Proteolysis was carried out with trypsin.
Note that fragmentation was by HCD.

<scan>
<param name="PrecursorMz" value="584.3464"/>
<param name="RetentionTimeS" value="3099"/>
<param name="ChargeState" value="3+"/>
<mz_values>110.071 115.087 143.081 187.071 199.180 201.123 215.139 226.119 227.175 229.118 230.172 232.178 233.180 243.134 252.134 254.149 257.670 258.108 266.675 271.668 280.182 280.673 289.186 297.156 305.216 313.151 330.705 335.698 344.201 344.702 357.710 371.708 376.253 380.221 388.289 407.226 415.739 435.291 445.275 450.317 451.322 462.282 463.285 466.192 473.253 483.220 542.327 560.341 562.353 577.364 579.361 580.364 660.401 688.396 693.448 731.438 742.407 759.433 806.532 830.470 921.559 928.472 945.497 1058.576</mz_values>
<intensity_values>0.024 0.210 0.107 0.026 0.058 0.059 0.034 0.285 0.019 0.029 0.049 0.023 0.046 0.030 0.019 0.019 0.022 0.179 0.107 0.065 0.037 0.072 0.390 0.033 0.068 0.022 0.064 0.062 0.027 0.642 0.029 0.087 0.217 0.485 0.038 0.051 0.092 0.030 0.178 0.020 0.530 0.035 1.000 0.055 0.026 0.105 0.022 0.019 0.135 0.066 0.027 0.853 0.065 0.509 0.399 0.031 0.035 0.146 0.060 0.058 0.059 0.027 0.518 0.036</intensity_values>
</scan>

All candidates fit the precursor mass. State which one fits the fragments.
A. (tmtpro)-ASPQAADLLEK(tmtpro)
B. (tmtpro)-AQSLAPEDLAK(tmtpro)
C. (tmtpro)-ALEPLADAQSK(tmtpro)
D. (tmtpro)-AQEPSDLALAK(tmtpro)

Best fit: A

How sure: very high
Annotated peaks:
| m/z | ion |
|---|---|
| 451.32 | y1 |
| 580.36 | y2 |
| 693.45 | y3 |
| 806.53 | y4 |
| 921.56 | y5 |
| 376.25 | b1 |
| 463.29 | b2 |
| 560.34 | b3 |
| 688.40 | b4 |
| 759.43 | b5 |
| 830.47 | b6 |
| 945.50 | b7 |
| 1058.58 | b8 |
| 562.35 | y2-H2O |
| 445.28 | b2-H2O |
| 542.33 | b3-H2O |
| 742.41 | b5-NH3 |
| 928.47 | b7-NH3 |
| 435.29 | a2 |
| 660.40 | a4 |
| 731.44 | a5 |
| 115.09 | int AA-CO |
| 143.08 | int AA |
| 187.07 | int AD |
| 199.18 | int LL-CO |
| 201.12 | int DL-CO |
| 215.14 | int LE-CO |
| 226.12 | int PQ |
| 227.18 | int LL |
| 229.12 | int DL |
| 243.13 | int LE |
| 258.11 | int AAD |
| 297.16 | int PQA |
| 313.15 | int SPQ |
| 483.22 | int PQAAD |
| 305.22 | whole tag |